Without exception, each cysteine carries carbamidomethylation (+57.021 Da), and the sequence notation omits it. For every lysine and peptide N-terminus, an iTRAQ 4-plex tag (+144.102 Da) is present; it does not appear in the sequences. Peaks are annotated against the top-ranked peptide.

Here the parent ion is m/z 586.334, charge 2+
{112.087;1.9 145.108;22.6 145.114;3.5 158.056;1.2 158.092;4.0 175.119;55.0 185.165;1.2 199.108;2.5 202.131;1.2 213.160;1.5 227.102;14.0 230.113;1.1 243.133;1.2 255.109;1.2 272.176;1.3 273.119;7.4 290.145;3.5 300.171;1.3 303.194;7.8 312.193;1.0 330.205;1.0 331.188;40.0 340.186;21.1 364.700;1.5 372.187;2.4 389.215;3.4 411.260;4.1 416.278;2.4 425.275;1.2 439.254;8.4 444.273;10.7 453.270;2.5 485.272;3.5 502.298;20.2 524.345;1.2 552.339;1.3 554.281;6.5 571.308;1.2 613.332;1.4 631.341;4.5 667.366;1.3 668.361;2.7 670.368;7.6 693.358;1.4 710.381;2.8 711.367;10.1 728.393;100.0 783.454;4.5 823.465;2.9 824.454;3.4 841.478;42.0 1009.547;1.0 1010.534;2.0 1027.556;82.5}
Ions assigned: 175.119 [y1] | 290.145 [y2] | 389.215 [y3] | 502.298 [y4] | 631.341 [y5] | 728.393 [y6] | 364.700 [y6(2+)] | 841.478 [y7] | 331.188 [b1] | 444.273 [b2] | 670.368 [b4] | 783.454 [b5] | 158.092 [y1-17] | 273.119 [y2-17] | 372.187 [y3-17] | 485.272 [y4-17] | 613.332 [y5-18] | 710.381 [y6-18] | 711.367 [y6-17] | 823.465 [y7-18] | 824.454 [y7-17] | 303.194 [a1] | 416.278 [a2] | 185.165 [int LV-28] | 199.108 [int PE-28] | 213.160 [int LV] | 227.102 [int PE] | 243.133 [int EL] | 340.186 [int LPE] | 439.254 [int PELV] | 453.270 [int LPEL] | 554.281 [int PELVD] | 112.087 [imm(R-17)] | 145.108 [whole tag]
First choice: WLPELVDR, 0.99
Modified residues: only the fixed ones
Calculated monoisotopic mass: 1170.6519 Da
Intensity explained: 79%
Cleavages seen: 7 of 7
Taxon: Mus musculus
Precursor neutral mass: 1170.653 Da
Order taken from the database: none

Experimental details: The sample analysed here came from Mus musculus. The protease used was trypsin. The instrument was Q Exactive.